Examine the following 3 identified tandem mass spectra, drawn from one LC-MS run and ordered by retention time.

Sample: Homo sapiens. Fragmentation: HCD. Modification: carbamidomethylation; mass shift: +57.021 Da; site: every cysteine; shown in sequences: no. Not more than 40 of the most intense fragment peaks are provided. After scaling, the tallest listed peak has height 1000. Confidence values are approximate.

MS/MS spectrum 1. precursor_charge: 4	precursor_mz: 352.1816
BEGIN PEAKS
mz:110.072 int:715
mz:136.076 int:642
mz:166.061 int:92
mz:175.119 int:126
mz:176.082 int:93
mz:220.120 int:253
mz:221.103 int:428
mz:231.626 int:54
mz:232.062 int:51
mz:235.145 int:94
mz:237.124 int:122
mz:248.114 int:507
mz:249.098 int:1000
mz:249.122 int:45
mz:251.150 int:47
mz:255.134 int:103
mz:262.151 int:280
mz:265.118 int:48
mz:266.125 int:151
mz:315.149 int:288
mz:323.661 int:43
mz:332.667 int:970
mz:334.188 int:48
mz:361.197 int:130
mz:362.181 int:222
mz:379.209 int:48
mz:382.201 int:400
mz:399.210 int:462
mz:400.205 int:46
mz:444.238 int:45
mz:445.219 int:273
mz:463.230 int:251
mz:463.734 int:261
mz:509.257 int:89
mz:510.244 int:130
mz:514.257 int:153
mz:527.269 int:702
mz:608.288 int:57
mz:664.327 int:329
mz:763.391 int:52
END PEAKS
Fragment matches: [(175.119, "y1 +R"), (262.151, "y2 +S"), (399.210, "y3 +H"), (527.269, "y4 +Q"), (664.327, "y5 +H"), (332.667, "y5(2+)"), (763.391, "y6 +V"), (382.201, "y6(2+)"), (255.134, "y6(3+)"), (463.734, "y7(2+) +Y"), (514.257, "y8(2+) +T"), (266.125, "b2 +QH"), (379.209, "b3 +I"), (509.257, "y4-H2O"), (510.244, "y4-NH3"), (323.661, "y5-H2O(2+)"), (248.114, "b2-H2O"), (249.098, "b2-NH3"), (361.197, "b3-H2O"), (362.181, "b3-NH3"), (463.230, "b4-NH3"), (231.626, "b4-H2O(2+)"), (237.124, "internal-TY-CO"), (251.150, "internal-HI"), (265.118, "internal-TY"), (110.072, "imm H"), (136.076, "imm Y")]
Possible peptides:
- QHITYVHQHSR (99%)
Formula: C61H92N22O17
Bonds covered: 9 of 10
Protein match: DNA replication licensing factor MCM7 (MCM7, P33993)
Taxon: Homo sapiens
Precursor neutral mass: 1404.697 Da

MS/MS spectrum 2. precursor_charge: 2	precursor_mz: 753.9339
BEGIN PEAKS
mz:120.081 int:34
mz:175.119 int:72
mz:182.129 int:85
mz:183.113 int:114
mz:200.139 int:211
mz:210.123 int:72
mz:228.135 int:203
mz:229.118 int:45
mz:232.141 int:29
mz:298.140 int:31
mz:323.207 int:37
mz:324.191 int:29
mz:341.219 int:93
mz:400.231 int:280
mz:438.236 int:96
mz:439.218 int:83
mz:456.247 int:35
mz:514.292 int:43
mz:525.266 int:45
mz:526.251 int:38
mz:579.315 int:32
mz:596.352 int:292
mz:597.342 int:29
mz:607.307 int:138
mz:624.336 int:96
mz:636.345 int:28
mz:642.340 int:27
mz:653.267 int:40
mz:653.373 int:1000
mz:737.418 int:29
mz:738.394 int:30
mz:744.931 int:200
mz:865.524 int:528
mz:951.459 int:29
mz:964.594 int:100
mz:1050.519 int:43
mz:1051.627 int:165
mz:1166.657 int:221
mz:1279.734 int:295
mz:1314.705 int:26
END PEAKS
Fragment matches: [(175.119, "y1 +R"), (232.141, "y2 +G"), (400.231, "y4 +PA"), (596.352, "y6 +PV"), (653.373, "y7 +G"), (865.524, "y9 +LV"), (964.594, "y10 +V"), (1051.627, "y11 +S"), (1166.657, "y12 +D"), (1279.734, "y13 +L"), (228.135, "b2 +QV"), (341.219, "b3 +L"), (456.247, "b4 +D"), (642.340, "b6 +SV"), (636.345, "y7-NH3"), (210.123, "b2-H2O"), (323.207, "b3-H2O"), (324.191, "b3-NH3"), (438.236, "b4-H2O"), (439.218, "b4-NH3"), (525.266, "b5-H2O"), (526.251, "b5-NH3"), (624.336, "b6-H2O"), (737.418, "b7-H2O"), (200.139, "a2"), (744.931, "precursor-H2O(2+)"), (229.118, "internal-LD")]
Possible peptides:
- QVLDSVLVGPVPAGR (99%)
Formula: C67H115N19O20
Bonds covered: 10 of 14
Protein match: Histone chaperone ASF1A (ASF1A, Q9Y294)
Taxon: Homo sapiens
Precursor neutral mass: 1505.853 Da

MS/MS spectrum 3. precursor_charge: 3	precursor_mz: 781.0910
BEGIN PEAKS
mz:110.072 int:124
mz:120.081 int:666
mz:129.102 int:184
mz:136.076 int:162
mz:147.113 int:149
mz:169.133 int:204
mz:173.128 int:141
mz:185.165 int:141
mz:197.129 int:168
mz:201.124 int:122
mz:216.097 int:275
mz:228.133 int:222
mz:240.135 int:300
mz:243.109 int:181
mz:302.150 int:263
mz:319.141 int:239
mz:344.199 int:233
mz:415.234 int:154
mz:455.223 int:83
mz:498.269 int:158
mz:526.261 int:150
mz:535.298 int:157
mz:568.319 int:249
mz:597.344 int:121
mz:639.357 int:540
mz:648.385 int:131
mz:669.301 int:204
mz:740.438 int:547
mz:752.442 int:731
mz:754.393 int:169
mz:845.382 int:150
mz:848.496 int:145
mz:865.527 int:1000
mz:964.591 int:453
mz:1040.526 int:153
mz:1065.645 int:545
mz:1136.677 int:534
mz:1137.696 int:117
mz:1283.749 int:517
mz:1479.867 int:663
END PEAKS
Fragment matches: [(147.113, "y1 +K"), (568.319, "y5"), (639.357, "y6 +A"), (752.442, "y7 +L"), (865.527, "y8 +I"), (964.591, "y9 +V"), (1065.645, "y10 +T"), (1136.677, "y11 +A"), (1283.749, "y12 +F"), (1479.867, "y14 +PV"), (740.438, "y14(2+)"), (129.102, "y1-H2O"), (201.124, "y2-NH3"), (848.496, "y8-NH3"), (240.135, "b3-H2O"), (455.223, "b5-H2O"), (526.261, "b6-H2O"), (845.382, "b9-NH3"), (1040.526, "b11-H2O"), (169.133, "internal-PV-CO"), (197.129, "internal-PV"), (216.097, "internal-NT"), (228.133, "internal-LN"), (243.109, "internal-ANG"), (302.150, "internal-GFP"), (319.141, "internal-NGF"), (344.199, "internal-FPV"), (415.234, "internal-PVFA"), (110.072, "imm H"), (120.081, "imm F")]
Possible peptides:
- GSLNTANGFPVFATVILANHVAK (90%)
Formula: C107H169N29O30
Bonds covered: 10 of 22
Protein match: DNA replication licensing factor MCM2 (MCM2, P49736)
Taxon: Homo sapiens
Precursor neutral mass: 2340.251 Da